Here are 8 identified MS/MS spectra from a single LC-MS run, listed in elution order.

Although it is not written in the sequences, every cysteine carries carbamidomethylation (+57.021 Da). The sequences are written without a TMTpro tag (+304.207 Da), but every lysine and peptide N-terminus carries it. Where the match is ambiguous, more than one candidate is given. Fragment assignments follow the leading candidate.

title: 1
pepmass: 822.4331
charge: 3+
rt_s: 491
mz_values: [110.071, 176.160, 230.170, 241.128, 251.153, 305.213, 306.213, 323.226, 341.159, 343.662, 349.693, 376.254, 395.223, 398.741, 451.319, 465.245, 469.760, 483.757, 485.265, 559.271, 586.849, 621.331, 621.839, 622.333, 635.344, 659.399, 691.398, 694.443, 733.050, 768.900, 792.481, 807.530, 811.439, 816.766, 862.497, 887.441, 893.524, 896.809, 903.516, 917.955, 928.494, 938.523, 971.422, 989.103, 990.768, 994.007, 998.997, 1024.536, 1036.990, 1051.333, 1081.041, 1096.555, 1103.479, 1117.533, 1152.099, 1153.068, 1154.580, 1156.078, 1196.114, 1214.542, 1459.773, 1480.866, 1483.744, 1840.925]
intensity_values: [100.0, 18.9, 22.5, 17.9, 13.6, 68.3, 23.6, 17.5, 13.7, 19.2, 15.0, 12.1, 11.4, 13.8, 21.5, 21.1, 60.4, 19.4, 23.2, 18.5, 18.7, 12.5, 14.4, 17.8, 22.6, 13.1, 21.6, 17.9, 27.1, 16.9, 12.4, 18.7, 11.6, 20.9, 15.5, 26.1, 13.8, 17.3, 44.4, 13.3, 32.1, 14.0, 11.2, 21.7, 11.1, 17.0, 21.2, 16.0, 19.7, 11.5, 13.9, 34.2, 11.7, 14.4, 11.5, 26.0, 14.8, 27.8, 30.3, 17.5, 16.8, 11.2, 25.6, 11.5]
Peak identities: 305.213 [tag ion]; 887.441 [y4-H2O+]; 635.344 [b3+]; 451.319 [y1+]; 465.245 [b1+]; 559.271 [y6++]; 1117.533 [y6+]
Hits:
1. CIGITIETRPDYCMK (highly likely)

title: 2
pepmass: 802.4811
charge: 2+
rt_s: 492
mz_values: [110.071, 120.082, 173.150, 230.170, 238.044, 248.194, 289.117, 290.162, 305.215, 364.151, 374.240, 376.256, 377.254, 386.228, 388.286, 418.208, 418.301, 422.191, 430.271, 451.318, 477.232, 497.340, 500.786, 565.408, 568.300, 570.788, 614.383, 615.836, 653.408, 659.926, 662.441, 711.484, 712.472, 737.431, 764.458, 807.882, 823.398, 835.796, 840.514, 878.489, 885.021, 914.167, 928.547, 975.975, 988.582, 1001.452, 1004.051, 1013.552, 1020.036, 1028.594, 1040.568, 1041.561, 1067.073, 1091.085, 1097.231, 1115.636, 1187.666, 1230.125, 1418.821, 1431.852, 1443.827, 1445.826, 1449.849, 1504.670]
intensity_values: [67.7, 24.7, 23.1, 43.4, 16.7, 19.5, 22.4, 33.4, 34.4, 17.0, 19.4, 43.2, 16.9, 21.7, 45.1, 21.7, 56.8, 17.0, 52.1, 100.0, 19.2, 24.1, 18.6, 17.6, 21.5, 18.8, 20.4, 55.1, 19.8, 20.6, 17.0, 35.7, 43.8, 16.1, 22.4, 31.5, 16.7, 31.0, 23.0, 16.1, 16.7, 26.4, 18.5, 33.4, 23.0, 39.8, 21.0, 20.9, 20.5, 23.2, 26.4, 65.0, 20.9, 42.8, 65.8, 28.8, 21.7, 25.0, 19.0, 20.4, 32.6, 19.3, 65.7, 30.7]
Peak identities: 451.318 [y1+]; 418.301 [b1+]; 711.484 [y3+]; 305.215 [tag ion]; 1115.636 [y7+]; 1040.568 [b7+]; 120.082 [imm F]; 1028.594 [y6+]; 840.514 [y4+]; 764.458 [b5+]
Hits:
1. IASTSEFLK (almost certain)

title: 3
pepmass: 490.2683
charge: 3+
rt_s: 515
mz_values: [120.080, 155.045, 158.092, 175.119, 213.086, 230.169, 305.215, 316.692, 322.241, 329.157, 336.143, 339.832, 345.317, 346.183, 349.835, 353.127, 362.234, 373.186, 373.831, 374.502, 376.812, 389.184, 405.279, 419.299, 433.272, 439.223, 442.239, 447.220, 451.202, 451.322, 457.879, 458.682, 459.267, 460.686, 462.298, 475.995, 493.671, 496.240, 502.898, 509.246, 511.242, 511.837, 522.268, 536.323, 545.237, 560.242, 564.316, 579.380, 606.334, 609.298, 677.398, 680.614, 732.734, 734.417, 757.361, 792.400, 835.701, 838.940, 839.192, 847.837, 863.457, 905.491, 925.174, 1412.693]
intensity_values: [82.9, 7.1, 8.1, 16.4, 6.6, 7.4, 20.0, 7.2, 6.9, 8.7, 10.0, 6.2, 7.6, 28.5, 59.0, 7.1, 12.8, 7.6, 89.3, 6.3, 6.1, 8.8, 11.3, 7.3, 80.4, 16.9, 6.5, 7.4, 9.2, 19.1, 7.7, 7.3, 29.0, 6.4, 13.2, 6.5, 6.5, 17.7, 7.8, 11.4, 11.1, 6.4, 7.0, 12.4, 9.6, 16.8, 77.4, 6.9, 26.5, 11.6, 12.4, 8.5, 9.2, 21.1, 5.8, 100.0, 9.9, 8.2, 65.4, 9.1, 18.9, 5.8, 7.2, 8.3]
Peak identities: 792.400 [y7+]; 120.080 [imm F]; 433.272 [b1+]; 564.316 [b2+]; 459.267 [y4+]; 346.183 [y3+]; 606.334 [y5+]; 734.417 [b4+]; 305.215 [tag ion]; 863.457 [b5+]; 175.119 [y1+]; 677.398 [b3+]; 536.323 [a2+]; 405.279 [a1+]; 329.157 [y3-NH3+]; 158.092 [y1-NH3+]; 447.220 [IGEF internal]; 442.239 [y4-NH3+]; 905.491 [y8+]
Hits:
1. QMIGEFLGNR (almost certain)

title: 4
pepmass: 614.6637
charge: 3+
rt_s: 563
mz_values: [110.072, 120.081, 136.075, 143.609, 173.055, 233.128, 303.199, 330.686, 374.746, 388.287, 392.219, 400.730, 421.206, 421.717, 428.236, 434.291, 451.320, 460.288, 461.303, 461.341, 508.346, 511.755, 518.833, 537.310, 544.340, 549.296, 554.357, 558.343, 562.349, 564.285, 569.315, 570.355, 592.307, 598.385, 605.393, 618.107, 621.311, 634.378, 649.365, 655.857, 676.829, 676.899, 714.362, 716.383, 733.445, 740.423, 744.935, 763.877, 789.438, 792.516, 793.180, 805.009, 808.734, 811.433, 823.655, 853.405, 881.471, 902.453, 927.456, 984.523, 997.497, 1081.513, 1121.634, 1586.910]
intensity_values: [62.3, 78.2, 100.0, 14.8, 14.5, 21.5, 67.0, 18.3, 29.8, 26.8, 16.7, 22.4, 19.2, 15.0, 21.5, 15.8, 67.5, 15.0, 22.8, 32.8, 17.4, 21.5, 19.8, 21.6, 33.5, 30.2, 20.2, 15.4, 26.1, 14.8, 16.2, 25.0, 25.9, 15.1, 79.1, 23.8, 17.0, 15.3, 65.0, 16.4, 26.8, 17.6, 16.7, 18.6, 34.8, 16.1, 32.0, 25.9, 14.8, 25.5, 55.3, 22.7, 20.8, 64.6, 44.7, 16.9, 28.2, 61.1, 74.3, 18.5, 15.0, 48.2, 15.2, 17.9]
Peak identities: 136.075 [imm Y]; 605.393 [y3+]; 120.081 [imm F]; 927.456 [b5+]; 451.320 [y1+]; 303.199 [y3++]; 649.365 [b3+]; 508.346 [y2+]; 434.291 [y1-NH3+]
Hits:
1. CLAYDFYPGK (highly likely)

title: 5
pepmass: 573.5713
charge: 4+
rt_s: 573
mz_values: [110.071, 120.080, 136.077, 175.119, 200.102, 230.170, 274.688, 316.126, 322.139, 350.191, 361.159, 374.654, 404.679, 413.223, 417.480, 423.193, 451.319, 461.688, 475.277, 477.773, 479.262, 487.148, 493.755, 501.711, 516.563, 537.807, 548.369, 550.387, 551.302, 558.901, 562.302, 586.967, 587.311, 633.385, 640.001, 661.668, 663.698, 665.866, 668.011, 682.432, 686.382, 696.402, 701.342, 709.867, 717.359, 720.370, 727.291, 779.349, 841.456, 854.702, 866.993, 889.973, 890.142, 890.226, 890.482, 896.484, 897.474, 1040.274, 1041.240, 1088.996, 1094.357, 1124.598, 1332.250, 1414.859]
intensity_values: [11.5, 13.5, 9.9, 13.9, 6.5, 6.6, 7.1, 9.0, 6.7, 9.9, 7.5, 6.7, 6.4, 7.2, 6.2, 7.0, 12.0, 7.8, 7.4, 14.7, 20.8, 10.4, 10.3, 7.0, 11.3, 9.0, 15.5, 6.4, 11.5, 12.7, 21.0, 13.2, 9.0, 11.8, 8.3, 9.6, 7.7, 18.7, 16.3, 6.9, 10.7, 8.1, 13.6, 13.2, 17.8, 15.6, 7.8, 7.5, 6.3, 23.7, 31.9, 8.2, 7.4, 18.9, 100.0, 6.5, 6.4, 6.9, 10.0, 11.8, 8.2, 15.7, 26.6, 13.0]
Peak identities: 548.369 [y2+]; 477.773 [b7++]; 120.080 [imm F]; 451.319 [y1+]; 110.071 [imm H]; 551.302 [b8++]; 350.191 [b4++]; 889.973 [y15++]; 274.688 [y2++]
Hits:
1. HADALAAFASGLAQDPK (highly likely)

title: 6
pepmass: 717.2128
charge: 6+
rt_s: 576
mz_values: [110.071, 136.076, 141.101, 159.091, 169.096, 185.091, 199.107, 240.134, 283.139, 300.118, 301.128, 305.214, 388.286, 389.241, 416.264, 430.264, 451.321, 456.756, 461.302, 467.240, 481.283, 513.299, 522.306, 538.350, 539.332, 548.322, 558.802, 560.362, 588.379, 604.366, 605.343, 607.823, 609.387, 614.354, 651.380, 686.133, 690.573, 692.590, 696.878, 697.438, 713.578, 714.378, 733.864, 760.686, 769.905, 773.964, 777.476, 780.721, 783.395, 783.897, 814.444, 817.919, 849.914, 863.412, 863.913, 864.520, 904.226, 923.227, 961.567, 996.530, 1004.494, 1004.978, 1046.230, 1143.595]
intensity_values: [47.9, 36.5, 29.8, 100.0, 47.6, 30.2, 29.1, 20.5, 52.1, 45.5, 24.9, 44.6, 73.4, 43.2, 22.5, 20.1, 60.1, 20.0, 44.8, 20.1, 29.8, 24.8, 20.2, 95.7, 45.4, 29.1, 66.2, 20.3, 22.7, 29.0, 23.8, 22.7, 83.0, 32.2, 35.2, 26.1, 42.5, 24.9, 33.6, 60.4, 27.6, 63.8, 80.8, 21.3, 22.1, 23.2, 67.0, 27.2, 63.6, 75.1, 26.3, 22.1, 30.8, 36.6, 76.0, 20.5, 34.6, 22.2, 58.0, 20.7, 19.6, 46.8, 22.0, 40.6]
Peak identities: 159.091 [imm W]; 538.350 [y2+]; 609.387 [y3+]; 733.864 [b10++]; 783.897 [b11++ isotope]; 777.476 [y5+]; 714.378 [p-NH3^6]; 783.395 [b11++]; 697.438 [y8++]; 451.321 [y1+]; 961.567 [y7+]; 283.139 [PAN internal]; 110.071 [imm H]; 169.096 [PA internal]; 300.118 [PDS internal]; 305.214 [tag ion]; 389.241 [y5++]; 1143.595 [b7+]; 863.412 [b12++]; 136.076 [imm Y]; 651.380 [b3+]; 185.091 [SP internal]; 141.101 [PA-CO internal]; 481.283 [y7++]; 199.107 [TP internal]; 814.444 [b4+]; 301.128 [NW internal]; 240.134 [PAA internal]; 864.520 [y6+]; 1004.494 [b15++]
Hits:
1. AFQYVETHGEVCPANWTPDSPTIKPSPAASK (highly likely)

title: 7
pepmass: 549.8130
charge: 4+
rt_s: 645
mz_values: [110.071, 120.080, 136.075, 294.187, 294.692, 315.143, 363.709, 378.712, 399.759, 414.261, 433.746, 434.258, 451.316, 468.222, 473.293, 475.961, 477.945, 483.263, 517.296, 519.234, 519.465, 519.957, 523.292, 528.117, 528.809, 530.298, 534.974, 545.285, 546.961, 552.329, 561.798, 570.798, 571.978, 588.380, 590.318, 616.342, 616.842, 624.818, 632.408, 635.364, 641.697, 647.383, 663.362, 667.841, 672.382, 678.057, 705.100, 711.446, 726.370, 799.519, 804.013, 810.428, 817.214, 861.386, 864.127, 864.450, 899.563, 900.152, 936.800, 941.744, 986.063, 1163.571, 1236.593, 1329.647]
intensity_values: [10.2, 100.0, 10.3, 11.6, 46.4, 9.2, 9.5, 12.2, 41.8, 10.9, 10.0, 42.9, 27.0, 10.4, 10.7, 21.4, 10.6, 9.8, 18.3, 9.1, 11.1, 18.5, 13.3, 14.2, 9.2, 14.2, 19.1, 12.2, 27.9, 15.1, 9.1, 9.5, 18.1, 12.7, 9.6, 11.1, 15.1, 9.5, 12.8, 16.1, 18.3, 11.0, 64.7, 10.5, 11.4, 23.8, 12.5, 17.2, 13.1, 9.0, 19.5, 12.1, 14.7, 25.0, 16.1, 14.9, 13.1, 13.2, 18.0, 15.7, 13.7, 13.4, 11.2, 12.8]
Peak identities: 120.080 [imm F]; 663.362 [b3+]; 294.692 [y2++]; 434.258 [b1+]; 399.759 [y4++]; 451.316 [y1+]; 517.296 [b2-H2O+]; 635.364 [a3+]; 588.380 [y2+]; 810.428 [b4+]; 110.071 [imm H]; 528.809 [y6-H2O++]
Hits:
1. ETQFAQIFEPLHK (almost certain)

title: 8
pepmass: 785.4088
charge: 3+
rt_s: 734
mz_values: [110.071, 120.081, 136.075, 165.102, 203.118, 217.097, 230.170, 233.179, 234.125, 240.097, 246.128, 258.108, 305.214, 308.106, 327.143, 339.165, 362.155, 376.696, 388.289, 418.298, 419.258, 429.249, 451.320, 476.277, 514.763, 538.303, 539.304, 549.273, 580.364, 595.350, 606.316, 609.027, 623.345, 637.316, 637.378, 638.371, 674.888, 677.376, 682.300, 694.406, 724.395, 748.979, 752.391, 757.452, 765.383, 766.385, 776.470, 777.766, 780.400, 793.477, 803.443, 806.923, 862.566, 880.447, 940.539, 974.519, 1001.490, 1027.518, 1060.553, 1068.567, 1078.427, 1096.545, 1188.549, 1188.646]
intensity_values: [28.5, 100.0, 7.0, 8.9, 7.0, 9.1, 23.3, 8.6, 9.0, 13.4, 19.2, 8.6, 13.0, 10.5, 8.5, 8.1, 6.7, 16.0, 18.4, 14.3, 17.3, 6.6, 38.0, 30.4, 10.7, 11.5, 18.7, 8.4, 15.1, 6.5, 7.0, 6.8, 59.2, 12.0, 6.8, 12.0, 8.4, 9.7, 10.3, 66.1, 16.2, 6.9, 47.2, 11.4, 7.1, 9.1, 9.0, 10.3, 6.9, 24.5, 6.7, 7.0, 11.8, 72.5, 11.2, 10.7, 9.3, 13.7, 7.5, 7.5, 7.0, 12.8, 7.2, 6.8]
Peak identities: 120.081 [imm F]; 880.447 [b5+]; 694.406 [y3+]; 623.345 [b3+]; 752.391 [b4+]; 451.320 [y1+]; 476.277 [b2+]; 793.477 [y4+]; 419.258 [b1+]; 724.395 [a4+]; 580.364 [y2+]; 1027.518 [b6+]; 240.097 [EQ-H2O internal]; 305.214 [tag ion]; 940.539 [y5+]; 308.106 [FC internal]; 677.376 [y3-NH3+]; 258.108 [EQ internal]; 606.316 [b3-NH3+]; 595.350 [a3+]
Hits:
1. NGFEQFCINFVNEK (almost certain)

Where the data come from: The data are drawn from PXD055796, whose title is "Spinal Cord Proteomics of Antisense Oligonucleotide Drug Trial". Sample organism: Homo sapiens. Conditions of this sample: run type: fraction series; material: spinal cord tissue; extract: high-pH reversed-phase peptide fraction; fraction: 06. Proteolytic enzyme: trypsin. Note that the data were acquired on Orbitrap Astral with HCD fragmentation.